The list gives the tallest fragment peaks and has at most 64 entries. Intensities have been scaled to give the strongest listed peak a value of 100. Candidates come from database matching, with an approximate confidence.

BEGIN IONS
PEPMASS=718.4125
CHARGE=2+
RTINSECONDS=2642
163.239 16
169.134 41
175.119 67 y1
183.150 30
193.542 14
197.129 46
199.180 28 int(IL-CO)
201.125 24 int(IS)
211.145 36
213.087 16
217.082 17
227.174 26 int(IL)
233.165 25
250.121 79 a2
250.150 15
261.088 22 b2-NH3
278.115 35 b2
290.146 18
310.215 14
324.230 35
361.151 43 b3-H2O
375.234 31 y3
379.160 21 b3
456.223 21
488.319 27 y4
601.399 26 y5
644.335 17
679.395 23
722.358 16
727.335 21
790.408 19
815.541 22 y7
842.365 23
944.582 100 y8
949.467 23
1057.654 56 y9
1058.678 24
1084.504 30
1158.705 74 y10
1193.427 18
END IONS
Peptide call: NYTIETILISLR
Reliability: 99%
Precursor error: +1.5 ppm
Observed mass: 1434.810 Da

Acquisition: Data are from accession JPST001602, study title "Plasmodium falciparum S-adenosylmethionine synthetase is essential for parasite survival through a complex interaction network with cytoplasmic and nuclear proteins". The sample: organism: Plasmodium falciparum; strain: NF54; extract: streptavidin pull-down of biotinylated proteins; method: nanoLC-MS/MS Orbitrap Exploris 480 DDA positive mode. Proteolytic enzyme: trypsin. The fragments were produced by HCD.